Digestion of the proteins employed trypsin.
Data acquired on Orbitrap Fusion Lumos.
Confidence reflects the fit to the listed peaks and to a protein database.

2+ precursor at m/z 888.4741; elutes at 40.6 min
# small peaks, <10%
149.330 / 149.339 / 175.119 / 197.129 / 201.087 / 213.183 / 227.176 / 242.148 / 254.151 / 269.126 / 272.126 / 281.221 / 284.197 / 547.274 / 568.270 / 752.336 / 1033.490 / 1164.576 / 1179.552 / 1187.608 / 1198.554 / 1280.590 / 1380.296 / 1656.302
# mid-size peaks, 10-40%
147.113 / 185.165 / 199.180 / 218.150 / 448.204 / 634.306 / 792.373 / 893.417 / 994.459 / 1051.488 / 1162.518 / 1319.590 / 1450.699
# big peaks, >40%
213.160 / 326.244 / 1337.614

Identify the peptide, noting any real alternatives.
{"IVLIGTQGTTGTSVN[+0.9840]DAK": "95%"}

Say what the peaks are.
{"y1": 147.113, "a2": 185.165, "int(LI-CO)": 199.180, "b2": 213.160, "y2": 218.150, "int(LI)": 227.176, "int(LIG)": 284.197, "b3": 326.244, "y4": 448.204, "y5": 547.274, "y6": 634.306, "y8": 792.373, "y9": 893.417, "y10": 994.459, "y11-H2O": 1033.490, "y11": 1051.488, "y12-NH3": 1162.518, "y12": 1179.552, "y13": 1280.590, "y14-H2O": 1319.590, "y14": 1337.614, "y15": 1450.699}

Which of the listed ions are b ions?
b2 and b3.

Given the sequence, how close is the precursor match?
Since the calculated m/z is 888.4729, the error works out to +1.3 ppm.

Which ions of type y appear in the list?
y1, y2, y4, y5, y6, y8, y9, y10, y11, y12, y13, y14 and y15.

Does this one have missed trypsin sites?
Zero.